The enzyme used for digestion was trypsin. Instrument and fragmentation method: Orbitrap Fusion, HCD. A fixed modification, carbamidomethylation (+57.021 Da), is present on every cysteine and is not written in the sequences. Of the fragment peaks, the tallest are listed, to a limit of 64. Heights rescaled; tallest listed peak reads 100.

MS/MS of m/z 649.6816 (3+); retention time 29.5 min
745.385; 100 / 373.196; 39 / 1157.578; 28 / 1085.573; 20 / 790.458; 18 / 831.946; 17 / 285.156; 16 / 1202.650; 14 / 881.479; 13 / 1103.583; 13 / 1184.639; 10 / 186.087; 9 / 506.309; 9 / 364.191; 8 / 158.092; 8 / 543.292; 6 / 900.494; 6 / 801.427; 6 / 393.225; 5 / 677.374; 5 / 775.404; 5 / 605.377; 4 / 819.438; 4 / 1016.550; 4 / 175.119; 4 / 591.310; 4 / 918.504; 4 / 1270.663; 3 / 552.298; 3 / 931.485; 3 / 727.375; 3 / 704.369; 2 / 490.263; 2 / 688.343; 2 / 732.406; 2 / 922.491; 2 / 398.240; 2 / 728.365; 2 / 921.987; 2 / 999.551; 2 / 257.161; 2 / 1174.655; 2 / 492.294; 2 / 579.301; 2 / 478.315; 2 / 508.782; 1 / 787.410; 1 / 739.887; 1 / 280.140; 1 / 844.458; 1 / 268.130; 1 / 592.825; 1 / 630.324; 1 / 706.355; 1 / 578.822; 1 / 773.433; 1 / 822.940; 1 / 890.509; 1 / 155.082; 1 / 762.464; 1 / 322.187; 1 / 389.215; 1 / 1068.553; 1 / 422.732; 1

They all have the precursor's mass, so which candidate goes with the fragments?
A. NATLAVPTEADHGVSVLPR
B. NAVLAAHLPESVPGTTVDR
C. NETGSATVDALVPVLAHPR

B
b and y ions matched in the spectrum: 4 for A, 27 for B and 2 for C.

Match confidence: 99%
Annotated peaks:
mz,ion
155.082,internal PG
158.092,a2
175.119,y1
186.087,b2
257.161,a3
268.130,b3-NH3
280.140,internal AAH
285.156,b3
322.187,internal AHL
364.191,y7-H2O(2+)
373.196,y7(2+)
389.215,y3
393.225,internal LAAH
398.240,b4
422.732,y8(2+)
490.263,y4
508.782,b10(2+)
543.292,b11-H2O(2+)
552.298,b11(2+)
579.301,y11(2+)
591.310,y5
592.825,b12-H2O(2+)
630.324,y6-H2O
677.374,b7
704.369,y13(2+)
727.375,y7-H2O
728.365,y7-NH3
739.887,y14(2+)
745.385,y7
762.464,a8
773.433,b8-NH3
775.404,y15(2+)
790.458,b8
822.940,y16-H2O(2+)
831.946,y16(2+)
844.458,y8
881.479,y17(2+)
931.485,y9
1016.550,b10
1085.573,b11-H2O
1103.583,b11
1157.578,y11
1174.655,a12
1184.639,b12-H2O
1202.650,b12
1270.663,y12